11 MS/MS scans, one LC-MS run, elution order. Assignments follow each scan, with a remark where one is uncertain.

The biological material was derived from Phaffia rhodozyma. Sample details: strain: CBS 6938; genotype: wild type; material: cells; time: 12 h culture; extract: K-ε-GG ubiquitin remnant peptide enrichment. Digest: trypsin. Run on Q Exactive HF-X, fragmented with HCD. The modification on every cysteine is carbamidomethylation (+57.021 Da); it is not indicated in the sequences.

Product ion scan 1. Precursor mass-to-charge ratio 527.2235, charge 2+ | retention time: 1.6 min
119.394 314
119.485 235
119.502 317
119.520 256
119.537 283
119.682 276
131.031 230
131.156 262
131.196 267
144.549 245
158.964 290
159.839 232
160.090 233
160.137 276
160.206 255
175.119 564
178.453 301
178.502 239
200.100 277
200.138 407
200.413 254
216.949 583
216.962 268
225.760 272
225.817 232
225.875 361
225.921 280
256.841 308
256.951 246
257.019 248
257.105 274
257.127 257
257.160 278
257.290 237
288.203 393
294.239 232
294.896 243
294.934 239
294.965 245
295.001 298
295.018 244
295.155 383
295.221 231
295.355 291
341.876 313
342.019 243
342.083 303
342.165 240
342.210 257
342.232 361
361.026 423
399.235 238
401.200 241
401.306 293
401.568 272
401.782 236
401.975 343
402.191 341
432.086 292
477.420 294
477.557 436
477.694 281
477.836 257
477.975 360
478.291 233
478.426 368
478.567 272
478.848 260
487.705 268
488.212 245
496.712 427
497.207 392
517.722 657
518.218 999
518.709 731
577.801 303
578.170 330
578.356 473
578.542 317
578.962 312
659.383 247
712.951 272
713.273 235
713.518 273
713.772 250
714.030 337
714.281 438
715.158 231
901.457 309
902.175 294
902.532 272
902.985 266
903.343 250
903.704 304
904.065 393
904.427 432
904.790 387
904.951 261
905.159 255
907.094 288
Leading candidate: no peptide assigned

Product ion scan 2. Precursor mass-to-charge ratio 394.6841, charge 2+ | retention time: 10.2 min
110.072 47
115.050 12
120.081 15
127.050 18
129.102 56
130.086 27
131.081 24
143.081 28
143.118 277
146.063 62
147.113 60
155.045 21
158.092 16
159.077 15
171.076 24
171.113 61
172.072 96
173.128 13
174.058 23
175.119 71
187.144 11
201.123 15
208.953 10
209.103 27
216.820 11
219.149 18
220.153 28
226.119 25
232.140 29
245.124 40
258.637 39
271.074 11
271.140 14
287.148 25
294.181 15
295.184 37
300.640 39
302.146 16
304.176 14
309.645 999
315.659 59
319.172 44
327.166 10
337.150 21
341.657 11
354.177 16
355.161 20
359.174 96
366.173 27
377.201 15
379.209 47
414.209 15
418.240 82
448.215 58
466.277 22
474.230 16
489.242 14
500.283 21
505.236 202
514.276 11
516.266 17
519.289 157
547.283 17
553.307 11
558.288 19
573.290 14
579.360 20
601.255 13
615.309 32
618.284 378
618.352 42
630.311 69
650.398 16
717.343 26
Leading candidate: unknown

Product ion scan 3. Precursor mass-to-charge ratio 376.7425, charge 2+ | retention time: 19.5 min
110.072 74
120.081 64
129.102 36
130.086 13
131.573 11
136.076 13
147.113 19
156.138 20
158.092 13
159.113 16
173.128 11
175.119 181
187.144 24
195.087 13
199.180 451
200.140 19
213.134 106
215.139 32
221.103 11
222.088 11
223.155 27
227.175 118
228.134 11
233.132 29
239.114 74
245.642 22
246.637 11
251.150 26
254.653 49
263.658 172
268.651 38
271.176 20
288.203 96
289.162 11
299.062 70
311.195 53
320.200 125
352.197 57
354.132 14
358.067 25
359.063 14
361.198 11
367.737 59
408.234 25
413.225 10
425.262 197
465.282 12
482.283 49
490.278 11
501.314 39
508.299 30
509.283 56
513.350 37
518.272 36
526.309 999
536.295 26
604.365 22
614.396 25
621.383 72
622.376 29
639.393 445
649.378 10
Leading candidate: no reliable match

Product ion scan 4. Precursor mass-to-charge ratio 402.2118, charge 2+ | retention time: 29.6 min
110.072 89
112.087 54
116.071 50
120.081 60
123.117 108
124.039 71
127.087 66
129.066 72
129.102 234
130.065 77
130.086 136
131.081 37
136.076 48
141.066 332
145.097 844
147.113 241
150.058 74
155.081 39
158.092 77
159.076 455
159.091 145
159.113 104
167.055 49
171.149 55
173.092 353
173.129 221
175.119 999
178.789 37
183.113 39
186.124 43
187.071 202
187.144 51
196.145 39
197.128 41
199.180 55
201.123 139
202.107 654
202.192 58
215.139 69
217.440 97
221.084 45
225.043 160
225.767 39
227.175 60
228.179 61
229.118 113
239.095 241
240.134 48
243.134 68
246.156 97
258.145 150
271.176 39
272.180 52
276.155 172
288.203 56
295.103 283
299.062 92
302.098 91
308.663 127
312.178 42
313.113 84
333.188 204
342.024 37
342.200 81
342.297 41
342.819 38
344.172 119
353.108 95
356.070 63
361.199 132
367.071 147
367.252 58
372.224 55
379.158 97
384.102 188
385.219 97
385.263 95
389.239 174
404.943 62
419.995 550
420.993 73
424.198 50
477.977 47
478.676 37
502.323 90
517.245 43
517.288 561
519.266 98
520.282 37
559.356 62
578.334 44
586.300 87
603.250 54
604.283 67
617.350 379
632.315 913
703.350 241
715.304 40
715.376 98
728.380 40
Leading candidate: GEDLLEK
Probability correct: 85%
Other contenders: anything else (prob. 15%)
PTMs: none
Precursor mass error: +2.2 ppm
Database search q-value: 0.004
Peak assignments:
- y1+, 147.113
- y2+, 276.155
- y3+, 389.239
- y4+, 502.323
- y5+, 617.350
- b2+, 187.071
- b3+, 302.098
- y1-H2O+, 129.102
- y1-NH3+, 130.086
- y2-H2O+, 258.145
- y6-H2O+, 728.380
- a2+, 159.076

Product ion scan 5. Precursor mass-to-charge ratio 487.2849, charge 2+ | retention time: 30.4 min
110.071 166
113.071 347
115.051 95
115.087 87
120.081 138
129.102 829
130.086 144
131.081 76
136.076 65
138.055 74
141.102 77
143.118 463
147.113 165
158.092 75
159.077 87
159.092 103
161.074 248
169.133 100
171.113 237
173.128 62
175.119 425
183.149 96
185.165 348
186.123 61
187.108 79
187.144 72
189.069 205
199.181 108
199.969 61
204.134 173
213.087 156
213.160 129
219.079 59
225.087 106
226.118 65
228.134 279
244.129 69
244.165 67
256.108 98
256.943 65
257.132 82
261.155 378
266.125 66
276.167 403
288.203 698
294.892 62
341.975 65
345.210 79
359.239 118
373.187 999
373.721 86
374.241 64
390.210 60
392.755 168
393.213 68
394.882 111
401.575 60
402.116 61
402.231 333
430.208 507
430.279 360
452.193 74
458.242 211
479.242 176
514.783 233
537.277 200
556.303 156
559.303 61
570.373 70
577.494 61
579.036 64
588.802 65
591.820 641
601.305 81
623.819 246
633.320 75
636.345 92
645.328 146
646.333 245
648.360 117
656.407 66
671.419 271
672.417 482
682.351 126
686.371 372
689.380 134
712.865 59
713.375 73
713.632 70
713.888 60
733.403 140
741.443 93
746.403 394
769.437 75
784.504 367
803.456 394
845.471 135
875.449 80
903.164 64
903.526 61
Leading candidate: GLMK[GG]AAIR
Probability correct: 90%
Other contenders: none
PTMs: a diglycine remnant of ubiquitin on K4
Precursor mass error: +1.4 ppm
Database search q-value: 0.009
Peak assignments:
- y1+, 175.119
- y2+, 288.203
- y3+, 359.239
- y4+, 430.279
- y5+, 672.417
- y6+, 803.456
- y6++, 402.231
- b2+, 171.113
- b6+, 686.371
- y1-NH3+, 158.092
- a2+, 143.118

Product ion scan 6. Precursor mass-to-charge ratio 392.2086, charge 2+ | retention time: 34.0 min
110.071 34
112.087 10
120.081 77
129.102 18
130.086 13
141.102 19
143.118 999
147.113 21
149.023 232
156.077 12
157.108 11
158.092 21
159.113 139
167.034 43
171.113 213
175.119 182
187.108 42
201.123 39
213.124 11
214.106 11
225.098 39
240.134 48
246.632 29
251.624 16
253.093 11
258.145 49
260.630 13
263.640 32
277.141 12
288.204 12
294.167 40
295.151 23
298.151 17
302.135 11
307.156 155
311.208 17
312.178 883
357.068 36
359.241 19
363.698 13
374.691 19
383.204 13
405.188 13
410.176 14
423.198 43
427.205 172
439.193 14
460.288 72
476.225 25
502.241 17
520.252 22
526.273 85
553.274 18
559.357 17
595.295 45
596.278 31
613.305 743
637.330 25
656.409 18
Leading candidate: no confident match

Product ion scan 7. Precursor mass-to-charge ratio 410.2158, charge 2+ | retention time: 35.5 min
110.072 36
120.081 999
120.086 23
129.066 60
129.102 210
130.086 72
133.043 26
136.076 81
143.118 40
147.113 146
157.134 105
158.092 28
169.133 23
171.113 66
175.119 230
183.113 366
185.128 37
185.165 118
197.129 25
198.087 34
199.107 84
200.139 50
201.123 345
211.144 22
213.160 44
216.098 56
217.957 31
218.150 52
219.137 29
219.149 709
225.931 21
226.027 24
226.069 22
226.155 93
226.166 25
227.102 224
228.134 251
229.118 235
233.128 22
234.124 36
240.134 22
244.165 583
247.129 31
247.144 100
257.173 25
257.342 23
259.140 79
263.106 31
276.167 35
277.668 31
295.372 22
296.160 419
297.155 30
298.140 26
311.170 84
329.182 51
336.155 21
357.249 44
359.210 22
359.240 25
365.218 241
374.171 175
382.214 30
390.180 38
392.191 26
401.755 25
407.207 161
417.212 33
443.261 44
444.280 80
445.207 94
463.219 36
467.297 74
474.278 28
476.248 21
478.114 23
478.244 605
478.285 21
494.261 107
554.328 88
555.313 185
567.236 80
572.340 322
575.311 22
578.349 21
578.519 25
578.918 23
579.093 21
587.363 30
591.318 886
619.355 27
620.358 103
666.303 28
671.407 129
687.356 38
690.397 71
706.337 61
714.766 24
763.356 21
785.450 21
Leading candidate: LDPEFAK
Probability correct: 98%
Other contenders: none
PTMs: none
Precursor mass error: -0.5 ppm
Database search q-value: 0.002
Peak assignments:
- y1+, 147.113
- y2+, 218.150
- y3+, 365.218
- y4+, 494.261
- y5+, 591.318
- y5++, 296.160
- y6+, 706.337
- b2+, 229.118
- y1-H2O+, 129.102
- y1-NH3+, 130.086
- y2-H2O+, 200.139
- y4-H2O+, 476.248
- a2+, 201.123
- internal-PEF, 374.171
- internal-PEFA, 445.207
- Imm-F, 120.081

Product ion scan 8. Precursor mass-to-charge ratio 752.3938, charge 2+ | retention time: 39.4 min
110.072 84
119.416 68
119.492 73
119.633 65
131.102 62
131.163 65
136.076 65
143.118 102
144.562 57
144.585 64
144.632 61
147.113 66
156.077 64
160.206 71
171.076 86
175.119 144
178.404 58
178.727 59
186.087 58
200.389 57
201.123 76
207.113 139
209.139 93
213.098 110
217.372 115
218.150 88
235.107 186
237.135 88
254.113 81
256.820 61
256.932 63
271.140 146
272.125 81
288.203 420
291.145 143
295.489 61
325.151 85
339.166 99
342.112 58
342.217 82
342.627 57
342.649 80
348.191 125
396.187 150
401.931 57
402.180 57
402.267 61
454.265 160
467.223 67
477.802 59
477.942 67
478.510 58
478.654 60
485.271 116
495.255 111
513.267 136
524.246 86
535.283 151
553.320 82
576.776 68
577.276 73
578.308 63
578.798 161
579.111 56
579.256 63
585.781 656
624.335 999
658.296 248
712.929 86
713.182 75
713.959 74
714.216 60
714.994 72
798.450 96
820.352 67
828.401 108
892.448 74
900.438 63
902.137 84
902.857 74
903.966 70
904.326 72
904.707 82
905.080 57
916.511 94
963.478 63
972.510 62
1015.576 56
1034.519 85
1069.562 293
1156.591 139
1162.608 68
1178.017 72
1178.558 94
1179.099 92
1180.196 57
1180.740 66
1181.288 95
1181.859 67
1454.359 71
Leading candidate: SFISPSSPETPAKR
Probability correct: 85%
Other contenders: anything else (prob. 15%)
PTMs: none
Precursor mass error: +0.1 ppm
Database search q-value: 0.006
Peak assignments:
- y1+, 175.119
- y7+, 798.450
- y9+, 972.510
- y10+, 1069.562
- y10++, 535.283
- y11+, 1156.591
- y11++, 578.798
- b2+, 235.107
- b3+, 348.191
- a2+, 207.113

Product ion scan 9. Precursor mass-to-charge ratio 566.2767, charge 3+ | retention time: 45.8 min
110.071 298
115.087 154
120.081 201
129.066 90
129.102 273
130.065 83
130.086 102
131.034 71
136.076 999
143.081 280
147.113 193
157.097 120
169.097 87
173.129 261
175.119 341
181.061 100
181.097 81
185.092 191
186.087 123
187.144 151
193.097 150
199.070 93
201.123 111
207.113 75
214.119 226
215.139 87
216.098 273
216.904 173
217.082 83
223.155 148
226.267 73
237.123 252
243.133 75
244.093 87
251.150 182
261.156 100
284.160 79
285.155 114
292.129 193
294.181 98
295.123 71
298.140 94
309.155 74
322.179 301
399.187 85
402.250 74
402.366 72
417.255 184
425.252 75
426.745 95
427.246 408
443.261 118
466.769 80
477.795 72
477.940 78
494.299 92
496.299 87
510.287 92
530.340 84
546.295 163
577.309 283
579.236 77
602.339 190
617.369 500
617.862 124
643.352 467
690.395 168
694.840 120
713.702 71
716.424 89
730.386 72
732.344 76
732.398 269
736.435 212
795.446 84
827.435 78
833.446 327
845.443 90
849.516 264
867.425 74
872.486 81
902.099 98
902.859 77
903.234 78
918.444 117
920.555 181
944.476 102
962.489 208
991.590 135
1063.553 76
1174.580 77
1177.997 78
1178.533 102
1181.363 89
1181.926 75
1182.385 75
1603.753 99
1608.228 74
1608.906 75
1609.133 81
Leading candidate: AGYQDSLETDSIK[GG]R
Probability correct: 99%
Other contenders: none
PTMs: a diglycine remnant of ubiquitin on K13
Precursor mass error: +1.1 ppm
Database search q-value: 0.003
Peak assignments:
- y1+, 175.119
- y2+, 417.255
- y3+, 530.340
- y4+, 617.369
- y5+, 732.398
- y6+, 833.446
- y7+, 962.489
- b2+, 129.066
- b3+, 292.129
- y7-H2O+, 944.476
- y11-NH3++, 694.840
- internal-SIK[GG]-H2O, 425.252
- internal-SIK[GG], 443.261
- Imm-Y, 136.076

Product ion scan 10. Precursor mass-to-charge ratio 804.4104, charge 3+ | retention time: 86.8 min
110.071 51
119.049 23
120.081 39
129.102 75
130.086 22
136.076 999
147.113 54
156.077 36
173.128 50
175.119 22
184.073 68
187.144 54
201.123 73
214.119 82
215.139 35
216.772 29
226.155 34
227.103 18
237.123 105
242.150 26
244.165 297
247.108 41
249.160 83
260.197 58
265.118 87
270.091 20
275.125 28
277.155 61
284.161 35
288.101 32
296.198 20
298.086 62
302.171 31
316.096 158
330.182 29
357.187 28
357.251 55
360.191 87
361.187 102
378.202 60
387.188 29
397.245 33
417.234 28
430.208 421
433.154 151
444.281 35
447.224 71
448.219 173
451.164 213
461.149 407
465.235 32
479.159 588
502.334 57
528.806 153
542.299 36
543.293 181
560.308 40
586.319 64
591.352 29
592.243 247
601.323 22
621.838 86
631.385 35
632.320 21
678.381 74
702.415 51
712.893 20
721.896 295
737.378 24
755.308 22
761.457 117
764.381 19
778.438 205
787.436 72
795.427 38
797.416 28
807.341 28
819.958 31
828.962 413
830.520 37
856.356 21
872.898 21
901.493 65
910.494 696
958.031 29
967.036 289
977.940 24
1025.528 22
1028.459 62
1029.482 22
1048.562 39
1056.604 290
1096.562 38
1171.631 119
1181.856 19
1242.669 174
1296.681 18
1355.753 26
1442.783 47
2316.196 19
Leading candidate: unassigned

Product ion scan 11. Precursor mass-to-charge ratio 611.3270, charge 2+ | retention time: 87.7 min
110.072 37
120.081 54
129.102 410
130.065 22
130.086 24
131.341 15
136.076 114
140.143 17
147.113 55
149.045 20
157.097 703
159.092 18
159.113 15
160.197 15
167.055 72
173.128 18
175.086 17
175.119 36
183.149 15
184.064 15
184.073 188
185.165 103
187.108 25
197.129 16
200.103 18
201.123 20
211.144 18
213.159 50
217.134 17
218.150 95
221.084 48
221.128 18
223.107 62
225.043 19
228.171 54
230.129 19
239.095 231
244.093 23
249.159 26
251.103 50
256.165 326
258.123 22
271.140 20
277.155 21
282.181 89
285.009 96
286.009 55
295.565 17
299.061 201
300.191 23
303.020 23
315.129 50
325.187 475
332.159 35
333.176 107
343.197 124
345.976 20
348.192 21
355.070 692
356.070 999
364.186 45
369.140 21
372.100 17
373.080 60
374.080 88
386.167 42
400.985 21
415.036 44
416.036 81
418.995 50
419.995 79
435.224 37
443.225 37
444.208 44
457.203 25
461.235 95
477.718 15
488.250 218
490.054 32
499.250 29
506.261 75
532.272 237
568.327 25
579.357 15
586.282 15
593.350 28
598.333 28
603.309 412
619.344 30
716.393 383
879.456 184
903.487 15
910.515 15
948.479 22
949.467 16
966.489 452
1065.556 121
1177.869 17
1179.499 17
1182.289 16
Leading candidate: unidentified